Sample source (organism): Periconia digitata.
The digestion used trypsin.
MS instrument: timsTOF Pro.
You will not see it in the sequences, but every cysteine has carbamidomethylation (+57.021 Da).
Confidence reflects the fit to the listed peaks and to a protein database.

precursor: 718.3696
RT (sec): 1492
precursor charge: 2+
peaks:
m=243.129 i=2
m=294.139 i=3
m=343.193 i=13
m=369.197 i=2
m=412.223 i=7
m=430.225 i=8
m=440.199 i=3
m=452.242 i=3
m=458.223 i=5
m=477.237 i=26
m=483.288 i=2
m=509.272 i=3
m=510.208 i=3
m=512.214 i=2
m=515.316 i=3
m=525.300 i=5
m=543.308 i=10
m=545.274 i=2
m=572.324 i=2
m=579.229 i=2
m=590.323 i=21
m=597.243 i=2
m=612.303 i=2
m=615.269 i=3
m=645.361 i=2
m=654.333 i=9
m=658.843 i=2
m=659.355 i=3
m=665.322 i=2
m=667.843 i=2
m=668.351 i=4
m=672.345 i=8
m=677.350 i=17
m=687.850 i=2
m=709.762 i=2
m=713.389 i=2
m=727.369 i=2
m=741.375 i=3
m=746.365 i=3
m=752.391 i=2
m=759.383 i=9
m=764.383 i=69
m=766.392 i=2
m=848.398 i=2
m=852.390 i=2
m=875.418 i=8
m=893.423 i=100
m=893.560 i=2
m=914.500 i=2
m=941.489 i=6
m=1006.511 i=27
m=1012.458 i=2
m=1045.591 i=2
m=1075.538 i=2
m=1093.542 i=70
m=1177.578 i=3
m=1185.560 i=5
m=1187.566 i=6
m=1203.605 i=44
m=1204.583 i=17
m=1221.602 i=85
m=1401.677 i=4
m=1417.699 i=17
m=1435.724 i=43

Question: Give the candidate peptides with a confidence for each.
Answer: TIQSLESSLSNTR
Match confidence: 99%

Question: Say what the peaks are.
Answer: 343.19 (b3) | 430.23 (b4) | 458.22 (internal-QSLE) | 477.24 (y4) | 515.32 (a5) | 525.30 (b5-H2O) | 543.31 (b5) | 590.32 (y5) | 654.33 (b6-H2O) | 658.84 (y12-H2O^2) | 667.84 (y12^2) | 672.35 (b6) | 677.35 (y6) | 741.38 (b7-H2O) | 746.37 (y7-H2O) | 759.38 (b7) | 764.38 (y7) | 875.42 (y8-H2O) | 893.42 (y8) | 941.49 (b9-H2O) | 1006.51 (y9) | 1075.54 (y10-H2O) | 1093.54 (y10) | 1204.58 (y11-NH3) | 1221.60 (y11) | 1435.72 (precursor)

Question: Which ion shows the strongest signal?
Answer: m/z 893.423 is y8: the last 8 residues (ESSLSNTR), charge 1+.

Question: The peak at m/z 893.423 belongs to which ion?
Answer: It is y8 at m/z 893.423: the last 8 residues (ESSLSNTR), charge 1+.

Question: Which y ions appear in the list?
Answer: y4, y5, y6, y7, y8, y9, y10, y11 and y12.

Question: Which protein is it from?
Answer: Kinesin motor domain-containing protein (PDIGIT_LOCUS701, A0A9W4XDF8), residues 572 to 584.